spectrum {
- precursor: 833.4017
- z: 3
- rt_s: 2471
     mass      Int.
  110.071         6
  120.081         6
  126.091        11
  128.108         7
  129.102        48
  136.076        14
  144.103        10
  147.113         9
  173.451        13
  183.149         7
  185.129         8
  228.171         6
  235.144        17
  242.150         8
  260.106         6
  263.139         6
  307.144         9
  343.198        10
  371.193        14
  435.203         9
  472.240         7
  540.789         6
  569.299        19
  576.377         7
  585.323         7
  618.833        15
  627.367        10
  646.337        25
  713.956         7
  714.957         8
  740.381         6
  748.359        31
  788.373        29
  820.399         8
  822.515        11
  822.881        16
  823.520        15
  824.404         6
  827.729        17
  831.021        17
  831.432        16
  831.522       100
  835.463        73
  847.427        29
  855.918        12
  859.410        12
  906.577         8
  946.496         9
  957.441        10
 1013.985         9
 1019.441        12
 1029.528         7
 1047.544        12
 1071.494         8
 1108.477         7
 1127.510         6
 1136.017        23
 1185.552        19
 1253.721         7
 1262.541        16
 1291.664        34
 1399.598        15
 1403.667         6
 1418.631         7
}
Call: EVKDISGLTHGVGWC[+57.0215]APQQGAC[+57.0215]K
Estimated probability: 99%
Modifications: carbamidomethylation on C15 and carbamidomethylation on C22 | Formula: C106H168N32O34S2 | Error: -0.4 ppm | Explained intensity: 31%
Fragment matches: 110.071 (Imm-H), 129.102 (y1-H2O+), 147.113 (y1+), 307.144 (y2+), 343.198 (int. VKD), 435.203 (y4+), 472.240 (b4+), 540.789 (b10++), 569.299 (b11++), 585.323 (b5+), 618.833 (b12++), 740.381 (b14++), 788.373 (y7+), 820.399 (b15++), 827.729 (precursor-NH3+++), 855.918 (b16++), 859.410 (y8+), 957.441 (y18++), 1013.985 (y19++), 1019.441 (y9+), 1071.494 (y20++), 1262.541 (y11+), 1418.631 (y13+)

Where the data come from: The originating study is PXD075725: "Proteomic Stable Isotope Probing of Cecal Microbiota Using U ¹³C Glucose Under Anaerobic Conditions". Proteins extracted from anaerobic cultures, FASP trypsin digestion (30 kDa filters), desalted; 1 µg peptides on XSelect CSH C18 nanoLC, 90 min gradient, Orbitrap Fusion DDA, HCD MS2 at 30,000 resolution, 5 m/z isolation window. Sample details: organism: mouse cecal microbiota; treatment: 100% U-13C glucose labelling; medium: deoxygenated M9 medium with 0.3 g/L sodium thioglycolate; setting: anaerobic incubation. For digestion, trypsin was used. The instrument in this experiment was Orbitrap Fusion Lumos; ions were fragmented by HCD.